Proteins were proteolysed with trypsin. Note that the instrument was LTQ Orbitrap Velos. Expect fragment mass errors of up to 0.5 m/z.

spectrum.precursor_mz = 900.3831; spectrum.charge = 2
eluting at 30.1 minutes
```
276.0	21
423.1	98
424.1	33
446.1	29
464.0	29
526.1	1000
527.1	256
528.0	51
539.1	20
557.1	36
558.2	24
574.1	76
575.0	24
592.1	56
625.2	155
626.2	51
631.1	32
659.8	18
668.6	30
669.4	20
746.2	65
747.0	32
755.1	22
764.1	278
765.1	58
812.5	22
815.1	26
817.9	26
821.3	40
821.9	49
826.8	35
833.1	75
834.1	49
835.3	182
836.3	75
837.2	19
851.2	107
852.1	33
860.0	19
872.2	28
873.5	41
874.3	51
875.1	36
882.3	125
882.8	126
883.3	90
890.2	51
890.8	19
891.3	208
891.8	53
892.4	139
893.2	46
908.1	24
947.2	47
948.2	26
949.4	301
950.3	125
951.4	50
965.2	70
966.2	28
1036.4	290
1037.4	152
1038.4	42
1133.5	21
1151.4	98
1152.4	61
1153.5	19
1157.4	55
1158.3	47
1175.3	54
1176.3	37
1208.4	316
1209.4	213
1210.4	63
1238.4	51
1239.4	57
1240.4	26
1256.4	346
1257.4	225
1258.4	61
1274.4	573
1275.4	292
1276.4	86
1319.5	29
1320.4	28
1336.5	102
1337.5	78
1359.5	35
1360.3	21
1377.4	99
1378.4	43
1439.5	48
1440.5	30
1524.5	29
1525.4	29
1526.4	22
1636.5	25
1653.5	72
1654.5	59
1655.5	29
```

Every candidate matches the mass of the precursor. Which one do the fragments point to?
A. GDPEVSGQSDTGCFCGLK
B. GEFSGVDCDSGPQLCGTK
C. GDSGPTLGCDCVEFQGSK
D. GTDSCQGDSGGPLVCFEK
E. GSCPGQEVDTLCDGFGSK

D: GTDSCQGDSGGPLVCFEK.

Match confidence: high
Peak labels:
276.0	y(2)+
423.1	y(3)+
526.1	y(4)+
625.2	y(5)+
835.3	y(7)+
892.4	y(8)+
949.4	y(9)+
1036.4	y(10)+
1151.4	y(11)+
1208.4	y(12)+
1336.5	y(13)+
1439.5	y(14)+
821.3	y(16)++
464.0	b(5)+
592.1	b(6)+
764.1	b(8)+
851.2	b(9)+
908.1	b(10)+
965.2	b(11)+
1175.3	b(13)+
1274.4	b(14)+
1377.4	b(15)+
1524.5	b(16)+
1653.5	b(17)+
874.3	y(8)-H2O+
1133.5	y(11)-H2O+
1319.5	y(13)-NH3+
446.1	b(5)-H2O+
574.1	b(6)-H2O+
631.1	b(7)-H2O+
746.2	b(8)-H2O+
833.1	b(9)-H2O+
890.2	b(10)-H2O+
947.2	b(11)-H2O+
1157.4	b(13)-H2O+
1256.4	b(14)-H2O+
1359.5	b(15)-H2O+
1636.5	b(17)-NH3+
424.1	y(3)+ M+1
527.1	y(4)+ M+1
626.2	y(5)+ M+1
765.1	b(8)+ M+1
836.3	y(7)+ M+1
852.1	b(9)+ M+1
893.2	y(8)+ M+1
950.3	y(9)+ M+1
966.2	b(11)+ M+1
1037.4	y(10)+ M+1
1152.4	y(11)+ M+1
1176.3	b(13)+ M+1
1209.4	y(12)+ M+1
1275.4	b(14)+ M+1
1320.4	y(13)-NH3+ M+1
1337.5	y(13)+ M+1
1378.4	b(15)+ M+1
1440.5	y(14)+ M+1
1525.4	b(16)+ M+1
1654.5	b(17)+ M+1